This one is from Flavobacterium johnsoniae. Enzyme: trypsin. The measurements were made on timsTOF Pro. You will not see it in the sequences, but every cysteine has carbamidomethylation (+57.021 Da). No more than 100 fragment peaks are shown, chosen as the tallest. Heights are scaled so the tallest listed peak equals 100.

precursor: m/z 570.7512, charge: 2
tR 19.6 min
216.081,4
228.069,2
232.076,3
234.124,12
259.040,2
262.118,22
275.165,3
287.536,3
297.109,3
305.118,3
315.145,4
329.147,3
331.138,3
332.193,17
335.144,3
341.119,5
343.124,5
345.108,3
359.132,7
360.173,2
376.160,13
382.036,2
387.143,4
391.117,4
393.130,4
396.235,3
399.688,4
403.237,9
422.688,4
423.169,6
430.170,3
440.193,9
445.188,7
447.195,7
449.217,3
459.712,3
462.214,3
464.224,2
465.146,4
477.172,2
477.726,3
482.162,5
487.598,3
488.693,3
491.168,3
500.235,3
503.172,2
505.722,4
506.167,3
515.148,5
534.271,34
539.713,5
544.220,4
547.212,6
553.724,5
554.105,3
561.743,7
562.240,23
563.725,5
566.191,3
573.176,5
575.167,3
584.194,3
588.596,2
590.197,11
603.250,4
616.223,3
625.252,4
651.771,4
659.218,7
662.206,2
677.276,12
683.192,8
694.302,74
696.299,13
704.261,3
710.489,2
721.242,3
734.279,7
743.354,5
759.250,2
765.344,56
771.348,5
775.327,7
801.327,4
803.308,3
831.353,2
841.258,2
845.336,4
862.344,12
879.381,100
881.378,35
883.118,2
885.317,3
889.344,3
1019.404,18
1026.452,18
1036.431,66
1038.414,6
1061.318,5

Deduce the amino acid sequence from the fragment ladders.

The precursor ion (m/z 570.7512, charge 2+) has a neutral mass of 1139.488 Da.

With water plus a proton (19.018) as the starting point, the y ladder from the C-terminus reads:
y 332.193: +313.175 = a stretch that the mass alone does not identify
y 403.237: +71.044 = A
y 534.271: +131.034 = M
y 694.302: +160.031 = C(+57.02)
y 765.344: +71.042 = A
y 879.381: +114.037 = N
y 1026.452: +147.071 = F
Spacing between the final y ion and MH+: 114.04 = N

b series, N-terminal end first, starting from the mass of a proton (1.007):
b2 262.118: +261.111 = a gap that fits F + N (order open)
b3 376.160: +114.042 = N
b4 447.195: +71.035 = A

Result: NFNACMA(313.175 Da), incomplete where a mass is shown.

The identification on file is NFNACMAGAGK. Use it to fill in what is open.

GAGK weighs 313.175, for the gap of 313.175.
Whole peptide: calculated 1139.485 Da, measured 1139.488.

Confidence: confident
Labelled peaks:
232.08,int. AC
234.12,a2
262.12,b2
332.19,y4
359.13,b3-NH3
376.16,b3
403.24,y5
430.17,b4-NH3
440.19,y9^2
447.20,b4
534.27,y6
561.74,precursor-H2O^2
562.24,precursor-NH3^2
590.20,b5-NH3
677.28,y7-NH3
694.30,y7
721.24,b6-NH3
765.34,y8
862.34,y9-NH3
879.38,y9
1026.45,y10